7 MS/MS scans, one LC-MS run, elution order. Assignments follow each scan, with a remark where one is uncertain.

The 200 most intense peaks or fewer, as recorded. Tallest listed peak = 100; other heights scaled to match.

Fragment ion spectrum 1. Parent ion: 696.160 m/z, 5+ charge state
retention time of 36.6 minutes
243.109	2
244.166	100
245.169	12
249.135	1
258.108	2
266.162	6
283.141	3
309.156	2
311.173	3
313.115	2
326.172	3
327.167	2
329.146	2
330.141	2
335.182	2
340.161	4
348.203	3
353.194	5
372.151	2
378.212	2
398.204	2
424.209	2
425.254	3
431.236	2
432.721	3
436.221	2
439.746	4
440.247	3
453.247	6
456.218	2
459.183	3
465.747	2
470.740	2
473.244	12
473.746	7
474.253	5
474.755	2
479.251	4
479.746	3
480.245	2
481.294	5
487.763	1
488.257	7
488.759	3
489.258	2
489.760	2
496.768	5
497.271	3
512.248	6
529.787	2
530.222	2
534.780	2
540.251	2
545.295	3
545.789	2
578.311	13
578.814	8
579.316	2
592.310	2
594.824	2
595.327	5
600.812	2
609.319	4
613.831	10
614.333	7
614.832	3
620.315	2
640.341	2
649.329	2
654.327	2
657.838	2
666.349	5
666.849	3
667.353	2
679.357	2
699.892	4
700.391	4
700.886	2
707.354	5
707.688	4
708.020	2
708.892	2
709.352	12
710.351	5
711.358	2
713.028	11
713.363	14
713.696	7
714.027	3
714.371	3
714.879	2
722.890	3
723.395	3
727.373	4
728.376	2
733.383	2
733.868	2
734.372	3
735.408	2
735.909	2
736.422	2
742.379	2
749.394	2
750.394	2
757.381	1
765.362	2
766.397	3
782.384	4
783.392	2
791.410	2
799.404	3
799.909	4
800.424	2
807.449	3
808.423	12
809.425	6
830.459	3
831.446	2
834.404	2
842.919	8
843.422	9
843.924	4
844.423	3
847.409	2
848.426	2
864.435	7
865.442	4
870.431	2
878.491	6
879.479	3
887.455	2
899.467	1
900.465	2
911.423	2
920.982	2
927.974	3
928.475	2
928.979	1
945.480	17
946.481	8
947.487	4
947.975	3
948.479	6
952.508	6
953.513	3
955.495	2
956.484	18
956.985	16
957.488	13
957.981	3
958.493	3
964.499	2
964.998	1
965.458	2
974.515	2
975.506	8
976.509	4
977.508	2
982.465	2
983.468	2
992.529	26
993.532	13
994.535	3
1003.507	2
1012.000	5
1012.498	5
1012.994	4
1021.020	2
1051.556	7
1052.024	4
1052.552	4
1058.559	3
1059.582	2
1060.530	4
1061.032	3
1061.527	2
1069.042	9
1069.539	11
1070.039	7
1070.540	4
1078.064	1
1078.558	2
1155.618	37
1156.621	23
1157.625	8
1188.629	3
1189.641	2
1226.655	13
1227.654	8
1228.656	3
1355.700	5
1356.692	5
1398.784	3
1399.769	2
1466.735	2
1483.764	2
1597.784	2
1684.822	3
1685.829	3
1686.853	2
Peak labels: y2 +PK (244.166); y17^3 (649.329); b2 +KH (266.162); b3 +S (353.194); b4 +K (481.294); b7 +PTQ (807.449); b8 +A (878.491); b8^2 (439.746); b9 +N (992.529); b9^2 (496.768); b10^2 +P (545.295); b11^2 +Q (609.319); b13^2 +GG (666.349); b14^2 +I (722.890); b15^2 +S (766.397); b17^2 +NQ (887.455); y15-17 (1686.853); y17-18^2 (964.499); b2-17 (249.135); b3-18 (335.182); b8-17^2 (431.236); b9-18 (974.515); b9-17 (975.506); b9-18^2 (487.763); b9-17^2 (488.257); b11-17^2 (600.812); b13-17^2 (657.838); internal-QGG (243.109); internal-ANP (283.141); internal-PTQ-18 (309.156); internal-PLD (326.172); internal-PTQ (327.167); internal-QEA (329.146); internal-SNQ (330.141); internal-NPQ (340.161); internal-PIH (348.203); internal-NQE (372.151); internal-PTQA (398.204); internal-PQGGI (453.247); internal-SNQE (459.183); internal-PTQAN (512.248); y2 M+1 (245.169); b8^2 M+1 (440.247); b9-17^2 M+1 (488.759); b9-17^2 M+2 (489.258); b9-17^2 M+3 (489.760); b9^2 M+1 (497.271); b13^2 M+1 (666.849); b13^2 M+2 (667.353); b14^2 M+1 (723.395); y17-18^2 M+1 (964.998); b9-17 M+1 (976.509); b9-17 M+2 (977.508); b9 M+1 (993.532); b9 M+2 (994.535)
ID: KHSKPTQANPQGGISNQEAPIHVSNVM(cam)PLDPK [0.25]; KHSKPTQANPQGGISNQEAPIH(cam)VSNVMPLDPK [0.10]
Localization is not certain.

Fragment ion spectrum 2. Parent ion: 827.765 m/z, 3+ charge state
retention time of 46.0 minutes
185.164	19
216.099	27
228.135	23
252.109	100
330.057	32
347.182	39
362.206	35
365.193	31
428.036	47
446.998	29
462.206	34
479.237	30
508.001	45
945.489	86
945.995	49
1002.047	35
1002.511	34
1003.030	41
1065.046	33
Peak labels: y3 +SQK (362.206); y18^2 (945.489); b2 +IN (228.135); b3 +H (365.193); b4 +N (479.237); b3-18 (347.182); b4-17 (462.206); internal-NT (216.099); internal-NH (252.109); y18^2 M+1 (945.995)
ID: INHNIAALNTLN(deam)RLSSNNSASQK [0.20]; INHNIAALN(deam)TLNRLSSNNSASQK [0.15]; INHNIAALNTLNRLSSN(deam)NSASQK [0.10]; INHNIAALNTLNRLSSNN(deam)SASQK [0.10]
Localization is not certain.

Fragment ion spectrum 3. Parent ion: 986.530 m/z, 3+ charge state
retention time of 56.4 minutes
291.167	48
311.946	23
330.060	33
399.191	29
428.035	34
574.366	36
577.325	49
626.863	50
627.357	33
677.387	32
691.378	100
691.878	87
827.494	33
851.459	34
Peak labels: y3 +SGK (291.167); y6 +GLI (574.366); b10^2 (577.325); b11^2 +V (626.863); b12^2 +E (691.378); b12^2 M+1 (691.878)
ID: AVVRKAIYHDVEVYGIYNGYAGLISGK as its M+2 isotope [0.40]; AVVRKAIYHDVEVYGIYN(deam)GYAGLISGK as its M+1 isotope [0.20]
The 1 Da shift has two readings: isotope or deamidation.

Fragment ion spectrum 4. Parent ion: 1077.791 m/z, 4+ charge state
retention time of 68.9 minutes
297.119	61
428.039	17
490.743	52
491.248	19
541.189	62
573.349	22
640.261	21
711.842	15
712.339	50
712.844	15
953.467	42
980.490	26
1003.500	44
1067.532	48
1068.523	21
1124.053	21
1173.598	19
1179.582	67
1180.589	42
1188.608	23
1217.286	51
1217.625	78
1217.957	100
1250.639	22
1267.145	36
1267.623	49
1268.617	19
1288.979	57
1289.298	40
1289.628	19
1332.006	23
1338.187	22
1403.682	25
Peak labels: y4 (573.349); y7 +YED (980.490); y7^2 (490.743); y12^2 (711.842); y16^2 (953.467); y18^2 +EV (1067.532); y19^2 +L (1124.053); y22^2 +SAQ (1267.145); y24^2 +AA (1338.187); y20-17^2 (1179.582); b3-18 (297.119); b5-18 (541.189); b6-18 (640.261); y7^2 M+1 (491.248); y12^2 M+1 (712.339); y12^2 M+2 (712.844)
ID: EGQEDVIQYNRGLEAASAQLEVIQIEGQAADYEDRIER as its M+2 isotope [0.50]; EGQEDVIQYN(deam)RGLEAASAQLEVIQIEGQAADYEDRIER as its M+1 isotope [0.05]
The 1 Da shift has two readings: isotope or deamidation.

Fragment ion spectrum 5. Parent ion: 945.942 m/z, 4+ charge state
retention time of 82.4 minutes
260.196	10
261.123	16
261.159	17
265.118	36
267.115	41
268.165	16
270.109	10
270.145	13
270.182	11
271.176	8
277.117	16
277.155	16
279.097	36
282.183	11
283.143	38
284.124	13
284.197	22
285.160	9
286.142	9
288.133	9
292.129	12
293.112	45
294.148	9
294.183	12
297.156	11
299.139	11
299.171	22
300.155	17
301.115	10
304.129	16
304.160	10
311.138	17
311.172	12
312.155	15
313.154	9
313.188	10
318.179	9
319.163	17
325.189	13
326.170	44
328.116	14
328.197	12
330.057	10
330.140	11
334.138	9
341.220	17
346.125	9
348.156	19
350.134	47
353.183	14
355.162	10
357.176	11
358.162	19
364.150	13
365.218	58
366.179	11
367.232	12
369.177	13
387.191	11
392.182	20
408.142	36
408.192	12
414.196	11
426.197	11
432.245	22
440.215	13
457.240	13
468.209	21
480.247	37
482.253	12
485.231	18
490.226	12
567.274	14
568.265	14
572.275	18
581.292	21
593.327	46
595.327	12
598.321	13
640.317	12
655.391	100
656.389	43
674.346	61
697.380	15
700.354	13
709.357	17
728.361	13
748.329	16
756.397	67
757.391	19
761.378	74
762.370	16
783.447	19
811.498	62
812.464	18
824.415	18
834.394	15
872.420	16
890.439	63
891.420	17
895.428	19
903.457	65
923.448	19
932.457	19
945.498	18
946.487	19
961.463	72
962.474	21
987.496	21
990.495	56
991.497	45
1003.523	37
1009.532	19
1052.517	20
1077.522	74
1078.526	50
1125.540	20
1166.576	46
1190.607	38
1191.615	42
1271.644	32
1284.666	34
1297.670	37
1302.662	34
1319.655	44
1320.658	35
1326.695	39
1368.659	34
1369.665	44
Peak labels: y3 +FAK (365.218); y4 +D (480.247); y5 +L (593.327); y6 +Y (756.397); y7 +F (903.457); y8 +S (990.495); y9 +S (1077.522); y10 +L (1190.607); y11 +E (1319.655); b3 +AYD (350.134); y8 M+1 (991.497); y9 M+1 (1078.526); y10 M+1 (1191.615); y11 M+1 (1320.658)
ID: AYDEYEFAVVYHSIHNFC(cam)TIELSSFYLDFAK as its M+2 isotope [0.80]; AYDEYEFAVVYHSIHN(deam)FC(cam)TIELSSFYLDFAK as its M+1 isotope [0.10]
The 1 Da shift has two readings: isotope or deamidation.

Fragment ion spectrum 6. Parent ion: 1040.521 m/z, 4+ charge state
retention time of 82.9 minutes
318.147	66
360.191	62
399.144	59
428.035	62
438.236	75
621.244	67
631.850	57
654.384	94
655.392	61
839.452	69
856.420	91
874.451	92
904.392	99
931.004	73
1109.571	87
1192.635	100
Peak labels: y3 +YQK (438.236); b11^2 (631.850); b15^2 (874.451); b16^2 +L (931.004)
ID: VPENPKHVVYVWIDALFNYLTALGYDTENDELYQK as its M+2 isotope [0.50]; VPENPKHVVYVWIDALFN(deam)YLTALGYDTENDELYQK as its M+1 isotope [0.05]
The 1 Da shift has two readings: isotope or deamidation.

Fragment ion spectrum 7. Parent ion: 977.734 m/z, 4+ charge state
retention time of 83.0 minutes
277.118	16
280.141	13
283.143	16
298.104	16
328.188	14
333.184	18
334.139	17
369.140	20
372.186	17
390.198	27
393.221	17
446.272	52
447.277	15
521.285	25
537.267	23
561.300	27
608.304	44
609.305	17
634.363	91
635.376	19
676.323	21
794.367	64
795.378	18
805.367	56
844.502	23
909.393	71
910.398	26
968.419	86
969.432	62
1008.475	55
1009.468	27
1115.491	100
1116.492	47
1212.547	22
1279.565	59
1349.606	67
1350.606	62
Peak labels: y3 +GTR (333.184); y4 +L (446.272); y5 +D (561.300); y6 +D (676.323); y7 +E (805.367); y8 +Y (968.419); y9 +F (1115.491); y11 +AY (1349.606); b3 +AHA (280.141); b4 +I (393.221); b5 +Q (521.285); b6 +L (634.363); b8 +PI (844.502); internal-FE (277.118); internal-DLV (328.188); internal-FEG (334.139); y4 M+1 (447.277); y9 M+1 (1116.492); y11 M+1 (1350.606)
ID: AHAIQLPIGAEDNFEGIIDLVENVAYFYEDDLGTR [0.90]
Elemental formula: C176H263N43O58
Stretches of unproven order: A1-A3, P7-I8, G9-V24, A25-Y26, G33-R35

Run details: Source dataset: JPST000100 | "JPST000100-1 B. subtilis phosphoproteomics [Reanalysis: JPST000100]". The sample originates from Bacillus subtilis. Experimental condition: extract: phosphopeptide enrichment. Peptides were generated by digestion with trypsin. What were the spectra measured on? TripleTOF 5600.